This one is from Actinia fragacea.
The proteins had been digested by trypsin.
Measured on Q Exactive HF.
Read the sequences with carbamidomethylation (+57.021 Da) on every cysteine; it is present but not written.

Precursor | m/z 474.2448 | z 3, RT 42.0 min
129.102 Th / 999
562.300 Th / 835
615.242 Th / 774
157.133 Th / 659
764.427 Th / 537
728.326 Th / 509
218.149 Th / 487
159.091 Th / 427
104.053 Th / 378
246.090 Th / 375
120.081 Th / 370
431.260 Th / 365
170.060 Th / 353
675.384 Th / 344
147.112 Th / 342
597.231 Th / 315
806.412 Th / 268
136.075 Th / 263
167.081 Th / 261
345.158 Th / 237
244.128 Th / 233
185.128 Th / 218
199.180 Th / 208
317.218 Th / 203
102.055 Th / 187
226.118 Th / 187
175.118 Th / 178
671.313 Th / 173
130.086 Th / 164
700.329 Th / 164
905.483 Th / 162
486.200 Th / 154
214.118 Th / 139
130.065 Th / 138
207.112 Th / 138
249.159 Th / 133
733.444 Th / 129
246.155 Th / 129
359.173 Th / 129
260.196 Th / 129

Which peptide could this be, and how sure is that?
* EMDKEILMNVAK: almost certain

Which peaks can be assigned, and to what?
* 102.055 = a1
* 104.053 = M immonium
* 129.102 = y1-H2O
* 130.086 = y1-NH3
* 147.112 = y1
* 218.149 = y2
* 317.218 = y3
* 345.158 = int. MNV
* 359.173 = int. LMN
* 431.260 = y4
* 486.200 = b4-H2O
* 562.300 = y5
* 615.242 = b5-H2O
* 675.384 = y6
* 728.326 = b6-H2O

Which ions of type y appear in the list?
y1, y2, y3, y4, y5 and y6.

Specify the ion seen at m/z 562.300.
The ion y5 accounts for m/z 562.300: the last 5 residues (MNVAK), charge 1+.

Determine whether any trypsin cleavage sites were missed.
Number missed: 1, directly after K4.